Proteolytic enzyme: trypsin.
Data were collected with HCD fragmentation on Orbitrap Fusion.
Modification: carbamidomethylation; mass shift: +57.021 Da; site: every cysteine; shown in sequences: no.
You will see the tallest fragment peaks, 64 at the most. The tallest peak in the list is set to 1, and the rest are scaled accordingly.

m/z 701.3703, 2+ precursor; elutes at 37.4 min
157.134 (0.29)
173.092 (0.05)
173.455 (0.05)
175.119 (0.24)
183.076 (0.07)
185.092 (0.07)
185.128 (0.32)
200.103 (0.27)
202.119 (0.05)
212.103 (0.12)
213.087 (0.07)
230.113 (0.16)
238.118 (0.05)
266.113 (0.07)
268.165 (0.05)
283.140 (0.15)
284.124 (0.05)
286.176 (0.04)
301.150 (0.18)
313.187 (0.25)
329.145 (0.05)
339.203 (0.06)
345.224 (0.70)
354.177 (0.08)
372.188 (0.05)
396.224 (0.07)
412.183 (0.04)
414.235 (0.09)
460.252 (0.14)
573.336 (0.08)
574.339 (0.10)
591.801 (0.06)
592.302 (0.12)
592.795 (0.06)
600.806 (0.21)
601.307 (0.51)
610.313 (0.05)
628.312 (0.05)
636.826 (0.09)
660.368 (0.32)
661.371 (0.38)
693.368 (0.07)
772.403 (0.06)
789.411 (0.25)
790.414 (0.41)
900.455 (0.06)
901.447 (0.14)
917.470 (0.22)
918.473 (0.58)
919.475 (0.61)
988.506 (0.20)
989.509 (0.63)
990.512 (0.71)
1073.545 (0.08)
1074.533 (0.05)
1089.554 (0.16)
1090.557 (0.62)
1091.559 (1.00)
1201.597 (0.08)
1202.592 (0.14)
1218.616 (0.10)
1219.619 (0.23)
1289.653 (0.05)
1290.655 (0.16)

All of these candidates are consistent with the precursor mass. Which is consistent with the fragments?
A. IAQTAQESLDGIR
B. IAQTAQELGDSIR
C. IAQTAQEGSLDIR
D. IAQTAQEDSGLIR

The answer is IAQTAQESLDGIR, option A.

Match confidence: secure
Ions assigned:
157.134,a2
175.119,y1
185.128,b2
283.140,internal-AQT-H2O
301.150,internal-AQT
313.187,b3
329.145,internal-AQE
345.224,y3
372.188,internal-AQTA
396.224,b4-H2O
414.235,b4
460.252,y4
573.336,y5
660.368,y6
789.411,y7
917.470,y8
988.506,y9
1089.554,y10